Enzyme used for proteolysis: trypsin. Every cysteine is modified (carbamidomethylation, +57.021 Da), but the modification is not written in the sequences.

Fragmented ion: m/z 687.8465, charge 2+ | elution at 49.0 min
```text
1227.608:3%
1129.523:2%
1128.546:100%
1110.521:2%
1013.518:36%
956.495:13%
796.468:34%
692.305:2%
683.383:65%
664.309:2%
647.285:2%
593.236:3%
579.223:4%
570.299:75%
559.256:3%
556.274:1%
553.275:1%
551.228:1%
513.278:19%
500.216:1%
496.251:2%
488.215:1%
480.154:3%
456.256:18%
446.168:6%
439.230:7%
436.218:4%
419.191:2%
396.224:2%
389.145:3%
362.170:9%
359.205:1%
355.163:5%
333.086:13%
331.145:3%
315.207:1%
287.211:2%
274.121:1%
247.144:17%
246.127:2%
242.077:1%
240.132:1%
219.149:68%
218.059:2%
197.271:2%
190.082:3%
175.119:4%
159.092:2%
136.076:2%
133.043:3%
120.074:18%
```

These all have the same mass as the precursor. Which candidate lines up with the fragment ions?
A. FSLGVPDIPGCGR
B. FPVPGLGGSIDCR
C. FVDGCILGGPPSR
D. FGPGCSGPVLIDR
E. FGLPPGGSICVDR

Choice C, FVDGCILGGPPSR. Series b and y, matched ions: 2 for A, 2 for B, 16 for C, 2 for D and 2 for E.

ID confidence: 99%
Ions assigned:
Imm-C(cam): 133.043
y1: 175.119
int GC: 218.059
a2: 219.149
int CI-CO: 246.127
b2: 247.144
int CI: 274.121
int GCI: 331.145
int DGC: 333.086
y3: 359.205
b3: 362.170
b4: 419.191
y4-NH3: 439.230
int DGCI: 446.168
y4: 456.256
y5-NH3: 496.251
y5: 513.278
a5: 551.228
y6-NH3: 553.275
y6: 570.299
b5: 579.223
a6: 664.309
y7: 683.383
b6: 692.305
y8: 796.468
y9: 956.495
y10: 1013.518
y11: 1128.546
y12: 1227.608